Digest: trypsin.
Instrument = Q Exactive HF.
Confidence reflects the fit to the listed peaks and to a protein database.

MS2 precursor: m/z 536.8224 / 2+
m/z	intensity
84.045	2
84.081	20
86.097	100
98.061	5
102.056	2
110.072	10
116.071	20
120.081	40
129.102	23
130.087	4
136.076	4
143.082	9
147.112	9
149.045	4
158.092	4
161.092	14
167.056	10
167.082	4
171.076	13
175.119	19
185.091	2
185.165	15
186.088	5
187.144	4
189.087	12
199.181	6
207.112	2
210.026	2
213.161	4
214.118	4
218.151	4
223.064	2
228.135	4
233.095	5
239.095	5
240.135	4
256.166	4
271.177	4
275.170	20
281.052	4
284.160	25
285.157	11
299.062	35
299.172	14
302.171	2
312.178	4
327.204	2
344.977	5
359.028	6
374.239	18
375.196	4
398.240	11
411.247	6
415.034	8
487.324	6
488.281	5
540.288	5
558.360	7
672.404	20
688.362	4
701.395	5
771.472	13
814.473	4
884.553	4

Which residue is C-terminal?
Lysine, symbol K.

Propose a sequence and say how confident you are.
STLVNALVGAK
Match probability: 99%

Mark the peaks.
84.081: imm(K-NH3), 86.097: imm(L/I), 129.102: y1-H2O, 130.087: y1-NH3, 147.112: y1, 158.092: internal NA-CO, 161.092: a2, 171.076: b2-H2O, 185.165: internal LV-CO, 186.088: internal NA, 189.087: b2, 213.161: internal LV, 214.118: internal VN, 218.151: y2, 228.135: internal VGA, 275.170: y3, 284.160: b3-H2O, 285.157: internal VNA, 299.172: internal NAL, 302.171: b3, 327.204: internal LVN, 374.239: y4, 398.240: internal LVNA, 487.324: y5, 558.360: y6, 672.404: y7, 771.472: y8, 884.553: y9
Further peaks fit a co-eluting peptide: EMLNVLAER (2+, m/z 537.78): 175.119: y1, 375.196: y3, 488.281: y4, 701.395: y6, 814.473: y7